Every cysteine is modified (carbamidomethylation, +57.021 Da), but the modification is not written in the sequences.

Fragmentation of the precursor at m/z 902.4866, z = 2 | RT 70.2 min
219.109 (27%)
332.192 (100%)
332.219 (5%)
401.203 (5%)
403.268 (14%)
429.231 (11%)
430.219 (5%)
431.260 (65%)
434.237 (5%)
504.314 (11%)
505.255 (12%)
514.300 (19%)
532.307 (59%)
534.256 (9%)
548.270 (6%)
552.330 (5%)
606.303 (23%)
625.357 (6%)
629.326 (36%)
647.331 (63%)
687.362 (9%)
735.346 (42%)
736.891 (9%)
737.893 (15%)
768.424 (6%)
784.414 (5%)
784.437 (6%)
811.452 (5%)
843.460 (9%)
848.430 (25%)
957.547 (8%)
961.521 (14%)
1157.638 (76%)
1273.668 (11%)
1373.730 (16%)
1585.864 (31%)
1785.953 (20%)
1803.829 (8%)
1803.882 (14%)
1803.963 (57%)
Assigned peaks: 505.26 y5, 606.30 y6 +T, 735.35 y7 +E, 848.43 y8 +L, 961.52 y9 +L, 1157.64 y11 +PV, 1373.73 y13 +TD, 687.36 y13++, 736.89 y14++ +V, 1585.86 y15 +I, 219.11 b2 +AF, 332.19 b3 +I, 431.26 b4 +V, 532.31 b5 +T, 647.33 b6 +D, 843.46 b8 +PV, 430.22 y4-H2O, 784.44 y15-H2O++, 514.30 b5-H2O, 629.33 b6-H2O, 403.27 a4, 504.31 a5, 1803.96 parent, 401.20 internal LETG, 429.23 internal IVTD
Candidates:
- AFIVTDPVLLETGTAEK - confident, 99%
Modified residues: none | Precursor error: -4.4 ppm | Matched intensity: 85% | Cleavages seen: 10 of 16 | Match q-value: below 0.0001

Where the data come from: Proteolytic enzyme: trypsin.